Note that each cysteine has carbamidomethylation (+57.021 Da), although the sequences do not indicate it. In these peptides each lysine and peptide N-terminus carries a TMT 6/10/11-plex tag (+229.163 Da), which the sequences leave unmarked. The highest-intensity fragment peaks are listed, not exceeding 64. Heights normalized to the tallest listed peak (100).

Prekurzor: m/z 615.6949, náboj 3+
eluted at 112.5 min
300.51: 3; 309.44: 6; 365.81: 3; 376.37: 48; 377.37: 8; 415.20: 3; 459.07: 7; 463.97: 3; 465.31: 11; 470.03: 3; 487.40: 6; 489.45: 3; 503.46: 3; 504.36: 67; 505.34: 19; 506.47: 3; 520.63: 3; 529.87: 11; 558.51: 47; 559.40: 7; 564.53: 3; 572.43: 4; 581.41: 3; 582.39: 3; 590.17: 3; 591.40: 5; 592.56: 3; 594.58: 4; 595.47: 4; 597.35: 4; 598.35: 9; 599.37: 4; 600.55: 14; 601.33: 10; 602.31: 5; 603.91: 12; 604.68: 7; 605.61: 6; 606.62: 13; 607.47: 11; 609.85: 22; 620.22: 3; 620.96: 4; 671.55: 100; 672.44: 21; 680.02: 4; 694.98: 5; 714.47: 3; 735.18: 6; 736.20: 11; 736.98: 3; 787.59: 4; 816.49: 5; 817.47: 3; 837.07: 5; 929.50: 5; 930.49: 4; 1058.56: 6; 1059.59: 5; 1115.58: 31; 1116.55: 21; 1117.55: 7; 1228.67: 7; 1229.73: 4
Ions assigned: 376.37 y1 | 504.36 y2 | 365.81 y4²⁺ | 787.59 y5 | 572.43 b3 | 816.49 b5 | 929.50 b6 | 465.31 b6²⁺ | 1058.56 b7 | 529.87 b7²⁺ | 1115.58 b8 | 558.51 b8²⁺ | 1228.67 b9 | 671.55 b10²⁺ | 609.85 precursor-H2O³⁺ | 377.37 y1 13C | 505.34 y2 13C | 817.47 b5 13C | 1059.59 b7 13C | 1116.55 b8 13C | 1229.73 b9 13C
Assignment: ITQEDIEGILQK
Posterior probability: 99%
Modifications: only the fixed ones | Molecular formula: C76[13C]8H143N17[15N]2O26 | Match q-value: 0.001 | Protein: Pseudouridylate synthase TRUB1 (TRUB1, Q8WWH5) | Position in protein: 177-188 | Taxon: Homo sapiens | Measured neutral mass: 1844.063 Da

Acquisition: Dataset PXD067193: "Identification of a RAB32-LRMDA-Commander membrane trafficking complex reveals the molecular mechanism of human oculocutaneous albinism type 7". The sample under study is from Homo sapiens. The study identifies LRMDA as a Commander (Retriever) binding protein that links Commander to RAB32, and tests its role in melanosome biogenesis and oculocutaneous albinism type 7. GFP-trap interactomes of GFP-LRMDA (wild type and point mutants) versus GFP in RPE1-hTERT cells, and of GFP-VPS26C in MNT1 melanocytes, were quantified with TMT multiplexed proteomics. The sample: material: GFP-trap pulldown from cultured cells; treatment: GFP-trap pull-down; method: TMT 10plex, high-pH fractionated, SPS-MS3, Proteome Discoverer result file. Proteolytic enzyme: trypsin. Frag. method: CID. Fragment m/z values are accurate only to about 0.5.